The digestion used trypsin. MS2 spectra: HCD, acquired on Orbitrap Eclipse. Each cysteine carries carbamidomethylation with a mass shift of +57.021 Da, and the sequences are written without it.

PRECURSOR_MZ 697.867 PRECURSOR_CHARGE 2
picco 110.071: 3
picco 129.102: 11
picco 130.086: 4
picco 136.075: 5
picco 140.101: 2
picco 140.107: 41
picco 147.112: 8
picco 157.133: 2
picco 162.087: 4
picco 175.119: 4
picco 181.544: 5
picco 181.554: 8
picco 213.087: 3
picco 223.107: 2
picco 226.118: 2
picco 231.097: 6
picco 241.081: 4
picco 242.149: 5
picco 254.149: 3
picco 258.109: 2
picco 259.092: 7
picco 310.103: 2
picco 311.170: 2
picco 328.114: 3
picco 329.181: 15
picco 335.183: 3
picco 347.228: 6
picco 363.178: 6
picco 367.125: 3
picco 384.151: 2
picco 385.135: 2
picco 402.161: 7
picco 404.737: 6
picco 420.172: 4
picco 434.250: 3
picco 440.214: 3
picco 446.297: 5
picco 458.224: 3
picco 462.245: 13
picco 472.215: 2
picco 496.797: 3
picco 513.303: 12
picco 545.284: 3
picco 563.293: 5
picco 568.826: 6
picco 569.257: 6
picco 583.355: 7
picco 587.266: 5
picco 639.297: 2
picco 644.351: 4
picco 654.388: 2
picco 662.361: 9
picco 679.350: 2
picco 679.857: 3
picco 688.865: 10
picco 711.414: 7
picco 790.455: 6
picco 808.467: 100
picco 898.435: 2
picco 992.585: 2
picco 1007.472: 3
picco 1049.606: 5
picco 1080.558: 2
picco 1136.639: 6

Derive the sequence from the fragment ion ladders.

The precursor ion (m/z 697.867, charge 2+) has a neutral mass of 1393.719 Da.

y series from the C-terminal end, starting value H2O + H+ (19.018):
y1 147.112: +128.094 = K
y3 347.228: +200.116 = a gap that may be L/I + S, or T + V (this step gives no order)
y4 446.297: +99.069 = V
y5 583.355: +137.058 = H
y6 654.388: +71.033 = A
y7 711.414: +57.026 = G
y8 808.467: +97.053 = P
y 992.585: +184.118 = a gap that may be A + L/I (this step gives no order)
y 1049.606: +57.021 = G
y 1136.639: +87.033 = S
From: last y ion; to: whole peptide (MH+); difference: 258.09 = tentatively E + E

b series (read from the N-terminus; start 1.007, a proton):
b2 259.092: +258.085 = tentatively E + E
b 587.266: +328.174 = an unread stretch

Partial sequence: [258.085 Da]SG[184.118 Da]PGAHV[200.116 Da]K.

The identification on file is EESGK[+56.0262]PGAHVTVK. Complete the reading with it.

Gap 258.085 -> EE (258.085)
Gap 184.118 -> K[+56.0262] (184.121)
Gap 200.116 -> TV (200.116)
Whole peptide: calculated 1393.720 Da, measured 1393.719.

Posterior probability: 90%
Fragment annotation:
mz,ion
808.467,y8
329.181,internal SGK[+56.0262]
462.245,internal PGAHV
129.102,y1-18
688.865,precursor-18(2+)
147.112,y1
711.414,y7
259.092,b2
583.355,y5
568.826,y11(2+)
1136.639,y11
363.178,internal PGAH
569.257,b5-18
231.097,a2
790.455,y8-18
347.228,y3
404.737,y8(2+)
587.266,b5
1049.606,y10
446.297,y4
563.293,internal PGAHVT
242.149,internal GK[+56.0262]
241.081,b2-18
130.086,y1-17
110.071,imm H
328.114,b3-18
496.797,y9(2+)
458.224,internal ESGK[+56.0262]
654.388,y6
992.585,y9
385.135,b4-18
311.170,internal SGK[+56.0262]-18
226.118,internal PGA